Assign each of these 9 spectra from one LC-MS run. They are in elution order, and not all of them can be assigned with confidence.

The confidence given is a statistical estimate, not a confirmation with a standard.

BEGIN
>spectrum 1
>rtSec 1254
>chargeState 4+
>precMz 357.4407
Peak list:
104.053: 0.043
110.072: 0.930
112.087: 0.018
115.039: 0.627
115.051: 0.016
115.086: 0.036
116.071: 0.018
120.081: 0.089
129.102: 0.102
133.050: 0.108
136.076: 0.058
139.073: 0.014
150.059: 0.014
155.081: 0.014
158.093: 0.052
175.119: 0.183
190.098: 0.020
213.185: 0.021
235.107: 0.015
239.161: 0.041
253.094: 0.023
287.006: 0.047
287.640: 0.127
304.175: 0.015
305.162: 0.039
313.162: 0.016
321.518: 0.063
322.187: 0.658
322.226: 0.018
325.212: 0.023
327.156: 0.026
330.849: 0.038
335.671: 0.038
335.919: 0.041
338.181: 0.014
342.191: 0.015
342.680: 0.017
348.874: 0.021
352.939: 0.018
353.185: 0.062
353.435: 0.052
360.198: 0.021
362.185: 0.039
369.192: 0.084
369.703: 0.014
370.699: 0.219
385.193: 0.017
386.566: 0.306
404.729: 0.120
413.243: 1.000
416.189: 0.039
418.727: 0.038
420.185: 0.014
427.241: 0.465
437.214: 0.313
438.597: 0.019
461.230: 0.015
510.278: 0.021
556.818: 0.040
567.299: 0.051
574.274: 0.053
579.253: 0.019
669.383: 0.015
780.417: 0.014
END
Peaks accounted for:
imm H	110.072
y2	322.187
b10²⁺	427.241
y3	437.214
b9²⁺	370.699
y1	175.119
y4²⁺	287.640
imm F	120.081
b12³⁺	369.192
parent-NH3⁴⁺	353.185
y4	574.274
y1-NH3	158.093
parent-NH3⁴⁺ 13C	353.435
b9-NH3²⁺	362.185
y2-NH3	305.162
b11³⁺	330.849
y5-NH3²⁺	335.671
b10-NH3²⁺	418.727
internal-HD	253.094
imm R-NH3	112.087
parent-H2O⁴⁺	352.939
b5	385.193
internal-GG	115.051
y2-H2O	304.175
b8²⁺	342.191
y3-NH3	420.185
Call: RGGGGGR(+28.03)GGLHDFR (leaning, 70%); else R(+28.03)GGGGGRGGLHDFR (doubtful, 15%); else something else (doubtful, 15%)
Same sequence; the site is what is uncertain.

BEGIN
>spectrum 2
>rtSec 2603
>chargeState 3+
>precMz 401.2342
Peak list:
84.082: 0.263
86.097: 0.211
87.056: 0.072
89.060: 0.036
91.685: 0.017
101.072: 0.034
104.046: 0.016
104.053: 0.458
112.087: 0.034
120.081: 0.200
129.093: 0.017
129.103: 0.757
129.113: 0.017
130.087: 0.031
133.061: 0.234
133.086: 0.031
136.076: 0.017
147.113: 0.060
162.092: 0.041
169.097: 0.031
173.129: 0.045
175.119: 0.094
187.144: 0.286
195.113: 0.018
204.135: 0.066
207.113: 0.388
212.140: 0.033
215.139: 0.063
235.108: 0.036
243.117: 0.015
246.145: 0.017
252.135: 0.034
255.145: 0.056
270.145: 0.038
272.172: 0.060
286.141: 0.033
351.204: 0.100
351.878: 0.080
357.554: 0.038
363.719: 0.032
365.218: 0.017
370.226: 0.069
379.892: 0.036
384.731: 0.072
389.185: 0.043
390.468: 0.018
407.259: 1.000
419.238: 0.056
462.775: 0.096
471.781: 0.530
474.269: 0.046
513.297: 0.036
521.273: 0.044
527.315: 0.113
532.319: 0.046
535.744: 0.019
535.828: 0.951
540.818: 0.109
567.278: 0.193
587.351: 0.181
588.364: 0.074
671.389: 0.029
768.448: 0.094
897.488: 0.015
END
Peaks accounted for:
y6²⁺	407.259
y8²⁺	535.828
y7²⁺	471.781
imm M	104.053
imm K-NH3	84.082
imm L/I	86.097
imm F	120.081
y8-NH3²⁺	527.315
y7-H2O²⁺	462.775
y1	175.119
y2	272.172
y3	419.238
y2-NH3	255.145
y4	532.319
b3	389.185
y8³⁺	357.554
b4-NH3²⁺	235.108
imm R-NH3	112.087
imm R	129.113
b2-NH3	243.117
Call: MKEPR(+28.03)IFPR (fairly confident, 85%); else something else (doubtful, 15%)
Modifications: dimethylation on R5

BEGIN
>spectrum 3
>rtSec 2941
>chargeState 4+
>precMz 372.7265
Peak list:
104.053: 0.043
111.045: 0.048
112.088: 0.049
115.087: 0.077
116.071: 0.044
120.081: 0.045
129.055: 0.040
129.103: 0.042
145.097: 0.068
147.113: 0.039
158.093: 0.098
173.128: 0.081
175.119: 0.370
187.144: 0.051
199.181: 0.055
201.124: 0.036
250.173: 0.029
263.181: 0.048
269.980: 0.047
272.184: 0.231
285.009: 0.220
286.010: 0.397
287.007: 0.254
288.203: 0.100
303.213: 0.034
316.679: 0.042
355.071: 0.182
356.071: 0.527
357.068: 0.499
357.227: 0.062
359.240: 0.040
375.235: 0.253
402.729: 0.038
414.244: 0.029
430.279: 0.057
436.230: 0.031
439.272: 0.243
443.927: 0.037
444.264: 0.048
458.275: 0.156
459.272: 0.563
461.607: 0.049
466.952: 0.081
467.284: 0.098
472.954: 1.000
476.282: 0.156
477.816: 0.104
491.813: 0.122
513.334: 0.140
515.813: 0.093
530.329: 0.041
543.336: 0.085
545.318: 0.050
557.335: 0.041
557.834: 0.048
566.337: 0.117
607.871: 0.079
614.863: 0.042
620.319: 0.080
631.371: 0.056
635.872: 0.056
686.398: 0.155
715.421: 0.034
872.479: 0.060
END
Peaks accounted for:
y12³⁺	472.954
y8²⁺	459.272
y1	175.119
y3	375.235
y11³⁺	439.272
b4	458.275
b9²⁺	491.813
y10²⁺	566.337
y2	288.203
y1-NH3	158.093
y9²⁺	515.813
internal-SL-CO	173.128
y6	620.319
a2	145.097
b3	357.227
a4	430.279
imm R-NH3	112.088
b10²⁺ 13C	557.834
imm M	104.053
b10²⁺	557.335
y7²⁺	402.729
internal-SL	201.124
Call: ATR(+28.03)TLLR(+28.03)GGMSLR (leaning, 75%); else something else (doubtful, 25%)

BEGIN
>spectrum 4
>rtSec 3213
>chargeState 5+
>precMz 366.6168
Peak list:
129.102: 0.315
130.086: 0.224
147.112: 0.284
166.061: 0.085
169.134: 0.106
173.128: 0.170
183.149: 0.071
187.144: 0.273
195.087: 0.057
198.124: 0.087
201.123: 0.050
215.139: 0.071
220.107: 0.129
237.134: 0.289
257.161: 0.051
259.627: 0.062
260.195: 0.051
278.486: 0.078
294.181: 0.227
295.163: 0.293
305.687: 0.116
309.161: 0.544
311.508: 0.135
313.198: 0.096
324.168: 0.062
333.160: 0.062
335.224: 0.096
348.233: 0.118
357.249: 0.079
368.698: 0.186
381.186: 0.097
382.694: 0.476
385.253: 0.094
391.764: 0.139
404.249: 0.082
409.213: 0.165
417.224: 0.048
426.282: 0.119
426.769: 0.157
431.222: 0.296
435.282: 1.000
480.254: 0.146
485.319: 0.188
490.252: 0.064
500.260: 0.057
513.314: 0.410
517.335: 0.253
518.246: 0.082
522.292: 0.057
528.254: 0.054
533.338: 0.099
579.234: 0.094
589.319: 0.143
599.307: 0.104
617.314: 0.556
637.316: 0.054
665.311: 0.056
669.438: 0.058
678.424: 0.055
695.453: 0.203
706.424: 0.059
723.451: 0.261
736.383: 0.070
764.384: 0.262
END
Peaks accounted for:
y7²⁺	435.282
b6	617.314
b6²⁺	309.161
b7²⁺	382.694
internal-SIR(+28.03)Q	513.314
y1-H2O	129.102
b8²⁺	431.222
b2	237.134
y1	147.112
b7	764.384
y1-NH3	130.086
internal-SI-CO	173.128
y7-NH3²⁺	426.769
b5	480.254
a6	589.319
y6²⁺	391.764
internal-IR(+28.03)Q	426.282
b6-H2O	599.307
y9²⁺	533.338
internal-HSVG	381.186
y5²⁺	335.224
internal-R(+28.03)Q	313.198
internal-SIR(+28.03)	385.253
y3	357.249
a7	736.383
b3	324.168
y5	669.438
internal-GH	195.087
y2	260.195
internal-SI	201.123
Call: VHSVGHFPVSIR(+28.03)QPLK (fairly confident, 85%); else something else (doubtful, 15%)
Modifications: dimethylation on R12

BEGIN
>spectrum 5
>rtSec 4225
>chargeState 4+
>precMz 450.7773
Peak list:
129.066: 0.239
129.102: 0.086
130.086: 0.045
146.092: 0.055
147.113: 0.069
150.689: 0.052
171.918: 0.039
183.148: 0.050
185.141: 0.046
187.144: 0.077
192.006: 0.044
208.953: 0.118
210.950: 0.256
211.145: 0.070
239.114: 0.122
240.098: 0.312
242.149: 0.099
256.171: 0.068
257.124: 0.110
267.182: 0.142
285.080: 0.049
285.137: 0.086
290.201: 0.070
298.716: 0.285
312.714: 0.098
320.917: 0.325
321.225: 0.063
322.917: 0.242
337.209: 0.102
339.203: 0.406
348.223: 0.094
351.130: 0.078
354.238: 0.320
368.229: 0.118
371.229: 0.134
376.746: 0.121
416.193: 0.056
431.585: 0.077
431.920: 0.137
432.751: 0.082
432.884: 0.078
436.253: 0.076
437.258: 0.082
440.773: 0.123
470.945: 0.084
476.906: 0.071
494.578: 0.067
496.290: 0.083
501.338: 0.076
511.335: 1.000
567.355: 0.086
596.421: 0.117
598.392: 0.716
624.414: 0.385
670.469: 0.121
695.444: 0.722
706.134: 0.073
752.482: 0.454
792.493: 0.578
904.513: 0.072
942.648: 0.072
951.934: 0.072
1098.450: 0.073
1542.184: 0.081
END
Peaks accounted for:
b4	511.335
y6	695.444
y5	598.392
y7	792.493
b6	752.482
internal-PLQ	339.203
b5	624.414
b2-NH3	267.182
y3-NH3	371.229
b7²⁺	440.773
b6²⁺	376.746
b6-NH3²⁺	368.229
a5	596.421
internal-QQ	257.124
internal-LQ	242.149
b5²⁺	312.714
y6²⁺	348.223
y1-H2O	129.102
b8-NH3²⁺	496.290
internal-PPLQ	436.253
y4	501.338
internal-PL	211.145
y1	147.113
b4²⁺	256.171
internal-PL-CO	183.148
y1-NH3	130.086
Call: VR(+28.03)INLQQQPPPLQIK (fairly confident, 90%)
Modifications: dimethylation on R2

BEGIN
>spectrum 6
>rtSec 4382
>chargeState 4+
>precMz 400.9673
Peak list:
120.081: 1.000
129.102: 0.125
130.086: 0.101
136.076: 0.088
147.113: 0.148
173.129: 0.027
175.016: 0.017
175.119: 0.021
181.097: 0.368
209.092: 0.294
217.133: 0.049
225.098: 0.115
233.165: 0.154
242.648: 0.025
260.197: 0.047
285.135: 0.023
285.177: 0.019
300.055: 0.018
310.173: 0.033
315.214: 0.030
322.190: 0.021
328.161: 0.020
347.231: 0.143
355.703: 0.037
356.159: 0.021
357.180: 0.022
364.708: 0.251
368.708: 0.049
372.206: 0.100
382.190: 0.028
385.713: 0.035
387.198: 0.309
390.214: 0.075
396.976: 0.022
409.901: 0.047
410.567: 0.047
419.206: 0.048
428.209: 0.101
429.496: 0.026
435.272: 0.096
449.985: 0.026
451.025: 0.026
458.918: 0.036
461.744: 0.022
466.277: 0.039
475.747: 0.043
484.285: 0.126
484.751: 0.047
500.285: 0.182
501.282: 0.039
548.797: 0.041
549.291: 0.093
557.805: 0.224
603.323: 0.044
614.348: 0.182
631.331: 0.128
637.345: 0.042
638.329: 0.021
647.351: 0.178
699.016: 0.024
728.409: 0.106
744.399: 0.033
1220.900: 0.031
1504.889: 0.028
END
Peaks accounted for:
imm F	120.081
internal-SR(+28.03)D	387.198
b2-H2O	209.092
y6²⁺	364.708
y9²⁺	557.805
internal-LSR(+28.03)D	500.285
y10²⁺	614.348
y1	147.113
y3	347.231
y4	484.285
y1-H2O	129.102
internal-HS	225.098
y6	728.409
y1-NH3	130.086
y9³⁺	372.206
y9-NH3²⁺	549.291
y12⁴⁺	368.708
y2	260.197
y10³⁺	409.901
y9-H2O²⁺	548.797
y4-H2O	466.277
y6-H2O²⁺	355.703
y11³⁺	458.918
internal-PFH	382.190
y4²⁺	242.648
internal-FH	285.135
b3-H2O	356.159
Call: EPFLSR(+28.03)DPFHSLK (fairly confident, 85%); else something else (doubtful, 15%)
Modifications: dimethylation on R6

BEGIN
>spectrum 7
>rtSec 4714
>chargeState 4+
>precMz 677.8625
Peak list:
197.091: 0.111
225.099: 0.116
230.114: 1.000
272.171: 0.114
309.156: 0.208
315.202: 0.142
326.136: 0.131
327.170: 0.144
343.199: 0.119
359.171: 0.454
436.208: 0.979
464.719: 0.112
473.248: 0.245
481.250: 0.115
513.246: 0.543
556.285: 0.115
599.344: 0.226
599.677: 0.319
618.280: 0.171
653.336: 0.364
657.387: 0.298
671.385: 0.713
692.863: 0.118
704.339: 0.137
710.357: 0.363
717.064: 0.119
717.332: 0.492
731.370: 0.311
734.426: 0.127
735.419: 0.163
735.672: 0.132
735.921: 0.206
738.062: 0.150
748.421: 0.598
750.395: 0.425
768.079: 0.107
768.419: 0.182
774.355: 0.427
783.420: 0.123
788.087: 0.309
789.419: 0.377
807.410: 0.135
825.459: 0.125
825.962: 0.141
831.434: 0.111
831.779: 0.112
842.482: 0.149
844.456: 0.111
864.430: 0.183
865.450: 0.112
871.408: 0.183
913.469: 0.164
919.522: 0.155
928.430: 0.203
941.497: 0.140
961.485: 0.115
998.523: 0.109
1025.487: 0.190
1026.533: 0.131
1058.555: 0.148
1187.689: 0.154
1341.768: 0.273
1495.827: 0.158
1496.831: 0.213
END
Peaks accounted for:
b3	230.114
y8²⁺	436.208
b16-H2O²⁺	748.421
y10²⁺	513.246
y6	717.332
y6²⁺	359.171
y7	774.355
y24³⁺	789.419
y6-CH4SO	653.336
y7-CH4SO	710.357
y4	473.248
b16-NH3	1496.831
internal-PGPG	309.156
y9	928.430
y10	1025.487
y9-CH4SO	864.430
y8	871.408
b16-H2O	1495.827
b20²⁺	919.522
y22³⁺	738.062
b18²⁺	842.482
y6-CH4SO²⁺	327.170
a4	315.202
y8-CH4SO	807.410
b4	343.199
y10-CH4SO²⁺	481.250
y5-CH4SO	556.285
y10-CH4SO	961.485
y2	272.171
y9²⁺	464.719
Call: TGALPGPGPLSNPR(+28.03)LGGLPGPGPM(+15.99)SNPR (doubtful, 35%); else something else (leaning, 65%)

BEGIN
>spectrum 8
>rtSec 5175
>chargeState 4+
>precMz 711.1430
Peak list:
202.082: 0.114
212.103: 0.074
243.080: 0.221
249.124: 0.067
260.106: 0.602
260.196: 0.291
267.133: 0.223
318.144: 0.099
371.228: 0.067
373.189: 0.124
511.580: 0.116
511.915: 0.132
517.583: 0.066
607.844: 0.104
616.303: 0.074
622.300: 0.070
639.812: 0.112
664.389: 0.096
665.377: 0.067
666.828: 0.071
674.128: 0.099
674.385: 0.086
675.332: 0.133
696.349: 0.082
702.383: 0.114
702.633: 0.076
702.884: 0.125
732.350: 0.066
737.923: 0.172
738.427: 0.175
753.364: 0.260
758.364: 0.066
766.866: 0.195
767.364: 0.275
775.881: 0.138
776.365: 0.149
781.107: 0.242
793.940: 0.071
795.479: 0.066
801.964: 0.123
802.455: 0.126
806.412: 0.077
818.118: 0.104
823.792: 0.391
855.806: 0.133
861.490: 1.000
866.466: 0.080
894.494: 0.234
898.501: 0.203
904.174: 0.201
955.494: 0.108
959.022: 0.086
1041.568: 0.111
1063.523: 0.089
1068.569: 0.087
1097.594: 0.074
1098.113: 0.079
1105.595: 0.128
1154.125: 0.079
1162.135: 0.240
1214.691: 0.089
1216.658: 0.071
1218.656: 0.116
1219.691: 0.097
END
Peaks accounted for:
y21³⁺	861.490
b2	260.106
y20³⁺	823.792
y2	260.196
y19³⁺	781.107
y15²⁺	894.494
b2-NH3	243.080
y22³⁺	904.174
y18³⁺	738.427
y12²⁺	737.923
b3	373.189
y13²⁺	801.964
b20-NH3²⁺	1218.656
y10²⁺	607.844
y11²⁺	664.389
y10	1214.691
y18-H2O²⁺	1098.113
y3-H2O	371.228
Call: MQLQQR(+28.03)LQGQQFLNQSR(+28.03)QALELK (leaning, 80%); else something else (doubtful, 20%)

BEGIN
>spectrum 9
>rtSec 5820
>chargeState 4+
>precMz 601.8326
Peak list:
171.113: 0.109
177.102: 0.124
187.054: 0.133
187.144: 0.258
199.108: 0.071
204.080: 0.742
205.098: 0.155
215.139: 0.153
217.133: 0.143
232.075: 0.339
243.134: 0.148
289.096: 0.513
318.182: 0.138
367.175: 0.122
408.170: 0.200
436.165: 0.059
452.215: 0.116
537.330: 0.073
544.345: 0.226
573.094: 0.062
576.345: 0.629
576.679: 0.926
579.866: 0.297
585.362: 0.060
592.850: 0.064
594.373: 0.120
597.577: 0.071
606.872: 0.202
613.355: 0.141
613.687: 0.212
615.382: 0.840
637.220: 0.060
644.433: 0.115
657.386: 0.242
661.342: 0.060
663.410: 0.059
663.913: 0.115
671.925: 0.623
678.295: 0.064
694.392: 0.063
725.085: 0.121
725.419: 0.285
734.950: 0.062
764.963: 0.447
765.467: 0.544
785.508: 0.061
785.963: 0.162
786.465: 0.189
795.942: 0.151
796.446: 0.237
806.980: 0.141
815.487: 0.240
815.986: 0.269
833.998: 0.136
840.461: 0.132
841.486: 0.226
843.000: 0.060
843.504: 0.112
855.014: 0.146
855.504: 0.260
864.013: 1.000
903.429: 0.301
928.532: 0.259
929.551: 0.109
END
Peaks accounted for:
y15²⁺	864.013
y15³⁺ 13C	576.679
y11²⁺	615.382
a2	204.080
y15³⁺	576.345
y12²⁺	671.925
y13²⁺ 13C	765.467
b3	289.096
y13²⁺	764.963
b2	232.075
y10²⁺	579.866
y19³⁺ 13C	725.419
y14²⁺ 13C	815.986
y15-NH3²⁺	855.504
y16²⁺	928.532
y14²⁺	815.487
y9²⁺	544.345
y11-NH3²⁺	606.872
a4	408.170
internal-GF	205.098
internal-LE-CO	215.139
internal-LE	243.134
y15-H2O²⁺	855.014
y14-NH3²⁺	806.980
internal-GFL	318.182
internal-GF-CO	177.102
y19³⁺	725.085
internal-PT-CO	171.113
internal-PT	199.108
parent-NH3⁴⁺	597.577
b6	678.295
b4	436.165
y12-NH3²⁺	663.410
Call: C(+57.02)AGFLEPTWLAAPPR(+28.03)LARPPR (tentative, 40%); else C(+57.02)AGFLEPTWLAAPPRLAR(+28.03)PPR (tentative, 40%); else something else (doubtful, 20%)
Same sequence; the site is what is uncertain.

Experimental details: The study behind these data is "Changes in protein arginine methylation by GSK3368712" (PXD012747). This one is from Homo sapiens. Enzyme used for proteolysis: trypsin. Fragmentation used: HCD.